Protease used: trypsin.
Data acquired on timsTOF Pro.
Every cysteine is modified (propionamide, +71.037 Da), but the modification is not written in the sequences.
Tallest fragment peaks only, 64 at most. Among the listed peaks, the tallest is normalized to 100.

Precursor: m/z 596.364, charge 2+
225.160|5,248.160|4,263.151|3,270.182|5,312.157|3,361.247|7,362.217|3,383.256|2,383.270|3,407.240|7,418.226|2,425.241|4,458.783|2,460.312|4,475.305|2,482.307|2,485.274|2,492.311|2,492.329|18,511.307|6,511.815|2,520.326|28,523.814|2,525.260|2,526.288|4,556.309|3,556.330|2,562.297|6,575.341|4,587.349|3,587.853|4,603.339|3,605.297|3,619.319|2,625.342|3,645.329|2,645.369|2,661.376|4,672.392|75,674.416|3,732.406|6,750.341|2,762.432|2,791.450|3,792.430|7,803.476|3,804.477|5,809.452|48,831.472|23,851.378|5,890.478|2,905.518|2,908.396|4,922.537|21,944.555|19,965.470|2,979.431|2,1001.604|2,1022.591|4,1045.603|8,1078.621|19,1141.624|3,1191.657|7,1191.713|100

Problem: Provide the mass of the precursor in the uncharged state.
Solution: 1190.713 Da. Working: subtract the proton mass 1.00728 from the m/z, then multiply by 2.

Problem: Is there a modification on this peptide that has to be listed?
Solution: The answer is no.

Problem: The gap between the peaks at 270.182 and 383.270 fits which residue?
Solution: The spacing comes out at 113.088. That corresponds to leucine or isoleucine (L/I), residue mass 113.084.

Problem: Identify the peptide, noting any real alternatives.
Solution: LGVLHPDVITK, 99%

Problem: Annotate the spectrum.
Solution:
ion	m/z
y2	248.160
y3	361.247
y4	460.312
y5	575.341
y6	672.392
y7	809.452
y8	922.537
y9(2+)	511.307
y10	1078.621
b3	270.182
b4	383.270
b5	520.326
b7	732.406
b8	831.472
b9	944.555
b10	1045.603
y7-H2O	791.450
y7-NH3	792.430
y8-NH3	905.518
b8-H2O(2+)	407.240
a5	492.329
a8	803.476
precursor-H2O(2+)	587.349
precursor-NH3(2+)	587.853
precursor	1191.713
internal PDV	312.157
internal PDVI	425.241
internal PDVIT	526.288

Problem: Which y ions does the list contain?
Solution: y2, y3, y4, y5, y6, y7, y8, y9 and y10.

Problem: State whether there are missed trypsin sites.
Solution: The peptide contains none.

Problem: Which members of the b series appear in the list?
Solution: b3, b4, b5, b7, b8, b9 and b10.

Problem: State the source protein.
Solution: Phenylalanine--tRNA ligase beta subunit (FARSB, Q9NSD9), residues 561 to 571.